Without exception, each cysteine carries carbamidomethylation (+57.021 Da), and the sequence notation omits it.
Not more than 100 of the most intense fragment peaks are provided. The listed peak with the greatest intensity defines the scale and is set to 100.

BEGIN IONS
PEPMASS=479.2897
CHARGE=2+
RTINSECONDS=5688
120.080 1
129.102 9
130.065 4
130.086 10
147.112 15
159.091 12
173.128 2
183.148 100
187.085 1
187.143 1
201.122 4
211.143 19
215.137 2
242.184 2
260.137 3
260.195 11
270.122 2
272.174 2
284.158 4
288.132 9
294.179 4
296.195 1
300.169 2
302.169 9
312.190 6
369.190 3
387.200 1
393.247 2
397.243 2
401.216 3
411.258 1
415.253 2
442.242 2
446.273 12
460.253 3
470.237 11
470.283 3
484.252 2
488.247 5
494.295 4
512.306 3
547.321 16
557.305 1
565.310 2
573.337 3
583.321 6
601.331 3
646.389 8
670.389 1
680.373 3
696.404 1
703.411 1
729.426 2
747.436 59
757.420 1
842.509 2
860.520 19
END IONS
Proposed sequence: PITVTWLK (firm, 99%)
Modifications: none; Molecular formula: C47H76N10O11; Intensity explained: 89%; Cleavages seen: 7 of 7; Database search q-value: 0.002; Organism: Mus musculus; Neutral mass: 956.565 Da; Specificity: one end was not made by the enzyme
Matched peaks:
147.11  y1
260.20  y2
446.27  y3
547.32  y4
646.39  y5
747.44  y6
860.52  y7
211.14  b2
312.19  b3
411.26  b4
512.31  b5
129.10  y1-H2O
130.09  y1-NH3
242.18  y2-H2O
729.43  y6-H2O
842.51  y7-H2O
294.18  b3-H2O
393.25  b4-H2O
494.30  b5-H2O
680.37  b6-H2O
183.15  a2
470.28  p-H2O++
173.13  int. TV-CO
187.14  int. IT-CO
201.12  int. TV
215.14  int. IT
260.14  int. TW-CO
270.12  int. TW-H2O
272.17  int. WL-CO
284.16  int. TVT-H2O
288.13  int. TW
300.17  int. WL
302.17  int. TVT
369.19  int. VTW-H2O
387.20  int. VTW
401.22  int. TWL
415.25  int. ITVT
488.25  int. TVTW
159.09  imm(W)

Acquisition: Sample species: Mus musculus. Cleaved with trypsin. MS/MS on Q Exactive HF, fragmentation by HCD.